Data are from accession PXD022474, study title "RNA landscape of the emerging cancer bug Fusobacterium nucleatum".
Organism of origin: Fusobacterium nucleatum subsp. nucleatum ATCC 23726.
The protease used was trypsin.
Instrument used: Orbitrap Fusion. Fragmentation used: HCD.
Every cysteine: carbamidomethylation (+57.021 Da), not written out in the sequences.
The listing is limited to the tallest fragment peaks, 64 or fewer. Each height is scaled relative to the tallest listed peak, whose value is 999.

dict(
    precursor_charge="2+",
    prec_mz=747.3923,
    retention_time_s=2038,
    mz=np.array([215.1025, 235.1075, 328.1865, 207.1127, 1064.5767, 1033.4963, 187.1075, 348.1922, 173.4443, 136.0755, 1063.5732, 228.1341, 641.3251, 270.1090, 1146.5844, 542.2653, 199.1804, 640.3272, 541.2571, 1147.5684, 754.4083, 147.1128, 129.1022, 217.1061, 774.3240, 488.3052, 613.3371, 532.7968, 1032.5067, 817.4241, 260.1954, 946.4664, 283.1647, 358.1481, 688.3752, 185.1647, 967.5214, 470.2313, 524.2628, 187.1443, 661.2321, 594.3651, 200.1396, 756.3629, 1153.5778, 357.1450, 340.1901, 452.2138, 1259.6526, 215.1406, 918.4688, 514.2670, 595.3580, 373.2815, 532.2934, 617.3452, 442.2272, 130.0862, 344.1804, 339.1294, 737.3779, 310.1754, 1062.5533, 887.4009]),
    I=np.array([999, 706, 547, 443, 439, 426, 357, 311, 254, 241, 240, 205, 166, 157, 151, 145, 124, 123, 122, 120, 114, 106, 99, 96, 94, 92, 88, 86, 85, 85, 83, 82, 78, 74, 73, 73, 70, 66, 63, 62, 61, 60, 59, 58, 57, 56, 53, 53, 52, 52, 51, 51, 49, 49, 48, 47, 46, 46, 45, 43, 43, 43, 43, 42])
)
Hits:
  AYLISEEAQ[Deamidated]DLLK: 0.99
Modifications: deamidation on Q9
Calculated mass: 1492.7661 Da
Mass error: +2.6 ppm
From protein: Acyl-CoA dehydrogenase, C-terminal domain protein (acdA, D5REL3)
Position in protein: 2-14
Observed mass: 1492.770 Da
Order taken from the database: A1-Y2
Fragment ions: y1-18 = 129.1022 | y1-17 = 130.0862 | imm. Y = 136.0755 | y1 = 147.1128 | a2 = 207.1127 | b2 = 235.1075 | y2 = 260.1954 | b3 = 348.1922 | y3 = 373.2815 | y4 = 488.3052 | y5 = 617.3452 | y6 = 688.3752 | y7 = 817.4241 | y8 = 946.4664 | y9 = 1033.4963 | y10 = 1146.5844 | y11 = 1259.6526